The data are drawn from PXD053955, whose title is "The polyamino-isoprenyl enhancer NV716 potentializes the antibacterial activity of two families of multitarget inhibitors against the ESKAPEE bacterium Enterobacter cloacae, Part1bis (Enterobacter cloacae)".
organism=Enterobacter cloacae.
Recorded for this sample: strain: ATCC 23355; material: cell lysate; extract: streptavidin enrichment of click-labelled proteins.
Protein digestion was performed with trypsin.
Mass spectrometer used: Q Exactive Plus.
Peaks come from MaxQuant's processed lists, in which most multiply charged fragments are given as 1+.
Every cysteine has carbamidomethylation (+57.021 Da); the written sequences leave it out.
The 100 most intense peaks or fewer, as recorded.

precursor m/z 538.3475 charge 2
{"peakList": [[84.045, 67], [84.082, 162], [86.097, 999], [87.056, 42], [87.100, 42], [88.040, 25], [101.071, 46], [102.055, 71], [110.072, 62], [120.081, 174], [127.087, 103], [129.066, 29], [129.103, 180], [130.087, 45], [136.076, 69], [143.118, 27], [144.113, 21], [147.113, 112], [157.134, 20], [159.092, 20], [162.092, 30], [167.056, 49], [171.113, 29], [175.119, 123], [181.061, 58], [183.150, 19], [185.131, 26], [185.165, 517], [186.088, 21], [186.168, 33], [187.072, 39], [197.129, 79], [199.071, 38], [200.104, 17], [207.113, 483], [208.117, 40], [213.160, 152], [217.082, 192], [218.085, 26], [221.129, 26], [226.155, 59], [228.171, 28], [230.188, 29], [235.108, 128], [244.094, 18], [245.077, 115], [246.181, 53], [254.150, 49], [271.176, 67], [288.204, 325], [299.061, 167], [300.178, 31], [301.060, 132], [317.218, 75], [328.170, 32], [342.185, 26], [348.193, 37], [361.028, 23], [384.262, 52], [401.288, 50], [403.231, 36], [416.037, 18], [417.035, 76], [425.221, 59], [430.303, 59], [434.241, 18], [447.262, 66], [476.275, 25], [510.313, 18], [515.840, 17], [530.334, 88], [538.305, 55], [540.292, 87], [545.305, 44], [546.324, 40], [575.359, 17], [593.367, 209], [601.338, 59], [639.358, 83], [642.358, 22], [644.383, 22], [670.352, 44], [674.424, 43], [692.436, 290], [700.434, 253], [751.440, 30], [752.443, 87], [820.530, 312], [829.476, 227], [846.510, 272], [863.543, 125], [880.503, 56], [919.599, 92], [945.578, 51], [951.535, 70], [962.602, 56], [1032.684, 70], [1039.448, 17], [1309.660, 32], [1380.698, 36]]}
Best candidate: IVK(carb)VYLAVK (good, 90%)
PTMs: carbamylation on K3; Chemical formula: C52H90N12O12; Monoisotopic mass: 1074.6801 Da; Bond coverage: 8 of 8
Peak annotations: 147.113 y1+, 246.181 y2+, 317.218 y3+, 430.303 y4+, 593.367 y5+, 692.436 y6+, 863.543 y7+, 962.602 y8+, 213.160 b2+, 384.262 b3+, 129.103 y1-H2O+, 130.087 y1-NH3+, 228.171 y2-H2O+, 846.510 y7-NH3+, 945.578 y8-NH3+, 185.165 a2+, 348.193 int. YLA, 434.241 int. K(carb)VY, 447.262 int. VYLA, 84.082 imm K-NH3, 86.097 imm L/I, 136.076 imm Y, 87.100 imm L/I iso1, 186.168 a2+ iso1